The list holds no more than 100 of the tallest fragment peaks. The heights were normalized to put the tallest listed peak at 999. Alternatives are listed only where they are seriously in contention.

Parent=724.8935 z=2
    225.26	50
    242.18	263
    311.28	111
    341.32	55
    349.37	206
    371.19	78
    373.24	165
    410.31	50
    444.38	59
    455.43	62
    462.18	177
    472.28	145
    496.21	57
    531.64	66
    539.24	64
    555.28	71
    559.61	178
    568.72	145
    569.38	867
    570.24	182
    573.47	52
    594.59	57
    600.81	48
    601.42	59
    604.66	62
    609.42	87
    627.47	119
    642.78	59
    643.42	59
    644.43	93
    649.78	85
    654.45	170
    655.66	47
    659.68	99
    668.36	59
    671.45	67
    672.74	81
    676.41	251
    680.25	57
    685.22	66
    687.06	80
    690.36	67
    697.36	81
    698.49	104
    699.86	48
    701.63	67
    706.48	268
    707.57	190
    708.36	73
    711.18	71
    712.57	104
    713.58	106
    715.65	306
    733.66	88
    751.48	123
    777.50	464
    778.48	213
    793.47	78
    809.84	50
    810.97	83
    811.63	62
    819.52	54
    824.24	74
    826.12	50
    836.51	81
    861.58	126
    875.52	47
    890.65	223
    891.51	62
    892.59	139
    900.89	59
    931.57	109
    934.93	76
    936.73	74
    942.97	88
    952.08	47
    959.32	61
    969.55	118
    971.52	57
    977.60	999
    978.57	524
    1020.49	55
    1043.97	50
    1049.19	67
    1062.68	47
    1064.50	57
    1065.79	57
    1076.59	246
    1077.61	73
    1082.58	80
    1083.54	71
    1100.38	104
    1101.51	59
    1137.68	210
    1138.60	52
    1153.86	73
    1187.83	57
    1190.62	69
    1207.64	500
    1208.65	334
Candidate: LQMVSITDVLSSR
Match probability: 99%
Modifications: none
Calculated monoisotopic mass: 1447.7705 Da
Share of listed intensity explained: 45%
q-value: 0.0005
Measured neutral mass: 1447.772 Da
Stretches of unproven order: D8-V9, S11-R13
Annotation: 225.26 b2-NH3 | 242.18 b2 | 349.37 y3 | 373.24 b3 | 462.18 y4 | 472.28 b4 | 644.43 a6 | 654.45 b6-H2O | 668.36 y12 2+ | 676.41 y6 | 715.65 p-H2O 2+ | 777.50 y7 | 778.48 y7 isotope | 890.65 y8 | 891.51 y8 isotope | 969.55 b9-H2O | 977.60 y9 | 978.57 y9 isotope | 1076.59 y10 | 1077.61 y10 isotope | 1082.58 b10-H2O | 1190.62 y11-NH3 | 1207.64 y11 | 1208.65 y11 isotope

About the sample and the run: The study's record names Bathymodiolus thermophilus and Bathymodiolus azoricus. Conditions of this sample: material: gill tissue. Digest: trypsin. Fragments were measured at unit resolution, so match them within 0.5 m/z.